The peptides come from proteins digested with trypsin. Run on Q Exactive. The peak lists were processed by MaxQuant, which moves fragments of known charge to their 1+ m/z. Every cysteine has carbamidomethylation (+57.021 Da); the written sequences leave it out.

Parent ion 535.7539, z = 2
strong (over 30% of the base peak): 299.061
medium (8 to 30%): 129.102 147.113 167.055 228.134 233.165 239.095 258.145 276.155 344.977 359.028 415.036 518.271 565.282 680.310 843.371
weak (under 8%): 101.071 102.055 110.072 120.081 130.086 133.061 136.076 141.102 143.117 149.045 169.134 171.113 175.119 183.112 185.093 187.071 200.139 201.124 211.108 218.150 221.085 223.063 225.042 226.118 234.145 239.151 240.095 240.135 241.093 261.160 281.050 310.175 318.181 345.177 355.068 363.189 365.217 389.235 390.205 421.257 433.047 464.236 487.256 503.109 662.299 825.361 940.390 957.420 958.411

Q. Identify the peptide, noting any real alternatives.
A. INYDTTESK
Confidence: 99%

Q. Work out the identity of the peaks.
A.
Imm-E	102.055
y1-H2O	129.102
y1-NH3	130.086
Imm-Y	136.076
y1	147.113
a2	200.139
b2-NH3	211.108
b2	228.134
y2	234.145
y3-H2O	345.177
y3	363.189
y4	464.236
y5	565.282
y6-H2O	662.299
y6	680.310
y7-H2O	825.361
y7	843.371
y8-NH3	940.390
y8	957.420

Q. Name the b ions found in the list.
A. b2.